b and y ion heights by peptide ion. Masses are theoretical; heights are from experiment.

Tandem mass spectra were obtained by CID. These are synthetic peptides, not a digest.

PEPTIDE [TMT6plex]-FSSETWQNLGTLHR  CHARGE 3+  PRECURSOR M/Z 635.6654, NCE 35
292.17 2 y(5)++
312.18 15 y(2)
348.71 3 y(6)++
377.24 9 b(1)
405.73 6 y(7)++
425.26 11 y(3)
464.27 4 b(2)
469.76 8 y(8)++
526.31 19 y(4)
551.30 6 b(3)
562.80 12 y(9)++
583.33 100 y(5)
613.33 11 y(10)++
677.85 3 y(11)++
680.35 30 b(4)
696.42 24 y(6)
721.36 3 y(12)++
764.88 54 y(13)++
781.39 67 b(5)
810.46 49 y(7)
865.94 32 b(13)++
938.52 15 y(8)
967.47 25 b(6)
1095.53 11 b(7)
1209.57 7 b(8)
1322.66 1 b(9)

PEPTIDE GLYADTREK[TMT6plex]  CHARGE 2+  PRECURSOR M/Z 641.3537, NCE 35
334.18 3 b(3)
376.28 12 y(1)
381.74 100 y(4)++
405.21 2 b(4)
439.25 5 y(5)++
474.77 2 y(6)++
505.32 13 y(2)
520.24 2 b(5)
556.30 10 y(7)++
612.84 5 y(8)++
621.29 3 b(6)
762.47 4 y(4)
777.39 3 b(7)
877.49 3 y(5)
906.43 5 b(8)
948.53 3 y(6)
1111.59 2 y(7)

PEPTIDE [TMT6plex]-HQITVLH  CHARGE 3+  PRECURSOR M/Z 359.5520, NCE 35
156.08 55 y(1)
184.12 11 b(1)++
235.14 6 y(4)++
248.15 79 b(2)++
269.16 24 y(2)
291.68 6 y(5)++
304.69 54 b(3)++
367.23 72 b(1)
368.23 25 y(3)
404.75 30 b(5)++
461.29 17 b(6)++
469.28 100 y(4)
495.29 41 b(2)
582.36 24 y(5)
608.37 4 b(3)
710.42 1 y(6)
808.49 3 b(5)

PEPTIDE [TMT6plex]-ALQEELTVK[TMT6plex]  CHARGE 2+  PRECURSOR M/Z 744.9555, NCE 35
301.21 51 b(1)
376.28 89 y(1)
414.29 51 b(2)
474.28 1 y(6)++
475.34 45 y(2)
542.35 57 b(3)
576.39 73 y(3)
671.39 68 b(4)
689.48 75 y(4)
800.44 100 b(5)
818.52 58 y(5)
913.52 58 b(6)
947.56 54 y(6)
1014.57 42 b(7)
1075.62 40 y(7)
1113.64 18 b(8)
1188.70 38 y(8)

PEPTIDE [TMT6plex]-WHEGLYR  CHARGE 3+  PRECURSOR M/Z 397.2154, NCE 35
175.12 15 y(1)
226.14 2 y(3)++
254.65 10 y(4)++
277.16 68 b(2)++
319.17 2 y(5)++
338.18 24 y(2)
341.68 59 b(3)++
370.19 32 b(4)++
387.70 4 y(6)++
416.25 4 b(1)
426.73 8 b(5)++
451.27 12 y(3)
508.29 100 y(4)
553.31 52 b(2)
637.33 45 y(5)

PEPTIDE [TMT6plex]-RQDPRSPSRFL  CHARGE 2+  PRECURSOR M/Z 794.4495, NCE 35
386.27 4 b(1)
514.33 2 b(2)
619.36 2 y(5)
629.36 100 b(3)
655.37 4 b(9)++
706.39 6 y(6)
728.90 4 b(10)++
882.51 2 b(5)
959.54 84 y(8)
1074.57 2 y(9)

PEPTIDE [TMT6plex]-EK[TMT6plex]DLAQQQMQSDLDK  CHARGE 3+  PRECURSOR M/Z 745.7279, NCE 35
262.14 10 y(2)
289.15 3 y(5)++
353.17 3 y(6)++
359.21 7 b(1)
375.22 21 y(3)
416.25 72 b(3)++
472.79 25 b(4)++
482.72 6 y(8)++
490.25 24 y(4)
508.31 35 b(5)++
546.75 7 y(9)++
572.34 49 b(6)++
577.28 19 y(5)
610.78 3 y(10)++
636.37 58 b(7)++
646.30 10 y(11)++
700.40 88 b(8)++
702.84 35 y(12)++
705.34 15 y(6)
716.47 25 b(2)
760.36 3 y(13)++
765.92 29 b(9)++
829.95 62 b(10)++
831.50 21 b(3)
836.38 12 y(7)
873.47 35 b(11)++
930.98 94 b(12)++
938.99 17 y(14)++
944.58 10 b(4)
964.44 10 y(8)
987.52 38 b(13)++
1015.62 11 b(5)
1045.04 100 b(14)++
1092.50 6 y(9)
1143.68 8 b(6)
1220.56 1 y(10)
1271.74 1 b(7)
1291.59 6 y(11)
1399.79 1 b(8)
1404.68 18 y(12)

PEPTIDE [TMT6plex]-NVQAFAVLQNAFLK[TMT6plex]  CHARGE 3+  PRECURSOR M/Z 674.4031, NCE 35
376.28 100 y(1)
443.28 2 b(2)
475.29 7 y(6)++
489.36 60 y(2)
531.83 7 y(7)++
571.34 5 b(3)
581.36 2 y(8)++
616.88 5 y(9)++
636.43 67 y(3)
642.38 12 b(4)
690.42 5 y(10)++
707.47 21 y(4)
789.45 5 b(5)
821.51 23 y(5)
839.50 5 y(13)++
860.48 14 b(6)
949.57 9 y(6)
959.55 23 b(7)
1062.65 2 y(7)
1072.64 9 b(8)
1200.69 2 b(9)

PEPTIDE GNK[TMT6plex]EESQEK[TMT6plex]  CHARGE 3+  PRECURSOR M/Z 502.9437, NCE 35
172.07 3 b(2)
188.64 1 y(1)++
265.17 3 b(3)++
317.19 10 y(3)++
329.69 8 b(4)++
360.71 28 y(4)++
376.28 100 y(1)
394.21 20 b(5)++
425.23 7 y(5)++
437.73 24 b(6)++
489.75 10 y(6)++
505.32 8 y(2)
529.33 18 b(3)
566.28 26 b(8)++
633.38 27 y(3)
658.37 21 b(4)
668.38 14 y(7)++
720.41 48 y(4)
787.41 34 b(5)
849.45 11 y(5)
874.45 9 b(6)

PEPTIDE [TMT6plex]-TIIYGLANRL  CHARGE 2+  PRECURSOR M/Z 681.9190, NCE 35
288.20 4 y(2)
331.22 27 b(1)
402.25 4 y(3)
444.30 40 b(2)
460.27 1 y(8)++
473.28 9 y(4)
516.81 4 y(9)++
557.39 44 b(3)
586.37 37 y(5)
616.37 100 b(9)++
643.39 33 y(6)
720.45 35 b(4)
777.47 29 b(5)
806.45 45 y(7)
890.55 32 b(6)
919.54 45 y(8)
961.59 19 b(7)
1032.62 32 y(9)
1075.63 10 b(8)

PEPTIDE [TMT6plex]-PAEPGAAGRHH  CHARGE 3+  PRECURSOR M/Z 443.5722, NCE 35
156.08 23 y(1)
253.63 1 y(4)++
289.15 9 y(5)++
293.14 2 y(2)
324.67 8 y(6)++
353.18 4 y(7)++
398.26 11 b(2)
401.71 43 y(8)++
466.23 2 y(9)++
501.75 2 y(10)++
506.26 25 y(4)
518.79 13 b(9)++
527.30 51 b(3)
577.30 20 y(5)
587.32 100 b(10)++
648.33 6 y(6)
681.38 14 b(5)
705.35 5 y(7)
752.41 9 b(6)
802.41 2 y(8)